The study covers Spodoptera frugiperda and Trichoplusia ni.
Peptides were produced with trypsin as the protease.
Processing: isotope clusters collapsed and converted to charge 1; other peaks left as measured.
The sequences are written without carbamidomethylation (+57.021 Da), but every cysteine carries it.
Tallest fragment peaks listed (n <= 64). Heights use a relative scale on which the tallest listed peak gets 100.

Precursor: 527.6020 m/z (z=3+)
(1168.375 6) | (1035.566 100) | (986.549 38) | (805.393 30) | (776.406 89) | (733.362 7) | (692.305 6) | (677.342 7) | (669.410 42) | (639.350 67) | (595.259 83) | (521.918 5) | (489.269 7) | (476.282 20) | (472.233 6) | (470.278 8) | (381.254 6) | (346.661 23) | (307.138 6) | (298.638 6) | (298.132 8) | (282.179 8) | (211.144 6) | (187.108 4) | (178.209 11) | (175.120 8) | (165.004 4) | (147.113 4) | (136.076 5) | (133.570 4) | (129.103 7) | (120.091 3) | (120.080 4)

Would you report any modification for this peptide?
Nope.

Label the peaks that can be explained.
m/z 175.12: y1 +R
m/z 476.28: y4 +TIS
m/z 639.35: y5 +Y
m/z 776.41: y6 +H
m/z 986.55: y8 +PL
m/z 595.26: b5
m/z 298.13: b5++
m/z 692.31: b6 +P
m/z 346.66: b6++
m/z 805.39: b7 +L
m/z 521.92: prec-NH3+++
m/z 211.14: internal-PL
m/z 136.08: immonium Y

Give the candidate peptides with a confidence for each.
{"REGHDPLHYTISR": "very strong"}

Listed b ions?
b5, b6 and b7.

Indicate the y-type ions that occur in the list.
y1, y4, y5, y6 and y8.

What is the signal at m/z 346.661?
The peak at m/z 346.661 is b6++: the first 6 residues (REGHDP), charge 2+.

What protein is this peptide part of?
SFRICE_006449 (SFRICE_006449, A0A2H1VQ46, Spodoptera frugiperda), residues 397 to 409 (other genes whose proteins hold it: 4).